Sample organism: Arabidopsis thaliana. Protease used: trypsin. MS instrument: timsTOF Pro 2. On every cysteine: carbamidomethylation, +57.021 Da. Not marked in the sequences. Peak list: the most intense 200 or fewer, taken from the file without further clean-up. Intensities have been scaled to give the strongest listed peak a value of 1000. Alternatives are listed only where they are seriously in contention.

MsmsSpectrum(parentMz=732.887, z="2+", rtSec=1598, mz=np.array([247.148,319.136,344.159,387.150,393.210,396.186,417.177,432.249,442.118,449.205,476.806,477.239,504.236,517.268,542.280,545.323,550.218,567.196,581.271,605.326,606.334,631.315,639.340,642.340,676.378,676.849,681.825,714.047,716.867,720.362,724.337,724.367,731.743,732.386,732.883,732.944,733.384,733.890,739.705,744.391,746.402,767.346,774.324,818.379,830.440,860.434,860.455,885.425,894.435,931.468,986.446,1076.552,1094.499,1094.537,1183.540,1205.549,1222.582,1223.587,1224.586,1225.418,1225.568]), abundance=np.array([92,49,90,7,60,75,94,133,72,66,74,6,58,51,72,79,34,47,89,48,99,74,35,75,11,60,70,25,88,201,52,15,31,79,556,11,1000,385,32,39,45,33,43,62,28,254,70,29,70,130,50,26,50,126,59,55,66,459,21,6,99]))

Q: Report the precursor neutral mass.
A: Applying (m/z − 1.00728) × 2 yields 1463.759 Da.

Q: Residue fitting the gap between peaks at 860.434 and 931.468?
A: Here the gap is 71.034, a match for alanine (A) with its residue mass of 71.037.

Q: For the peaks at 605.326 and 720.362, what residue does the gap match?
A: Gap: 115.036 | Match: asparagine (N) with deamidation | Residue mass: 115.027

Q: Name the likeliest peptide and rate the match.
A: {"LKEYAN[Deamidated]AEIGLDK": 0.95}

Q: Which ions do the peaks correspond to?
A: int AN[Deamidated]AE (387.150), y4 (432.249), b9++ (517.268), y5 (545.323), b5 (605.326), b6 (720.362), prec-NH3++ (724.367), prec++ (732.883), y8 (860.434), y9 (931.468), y10 (1094.537), y11-H2O (1205.549), y11 (1223.587), y11 13C (1224.586)

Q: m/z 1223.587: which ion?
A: mz=1223.587; ion=y11; description=the last 11 residues (EYANAEIGLDK), charge 1+

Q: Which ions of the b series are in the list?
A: b5, b6 and b9.

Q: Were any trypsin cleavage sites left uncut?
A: 1, C-terminal to K2.

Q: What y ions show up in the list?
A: y4, y5, y8, y9, y10 and y11.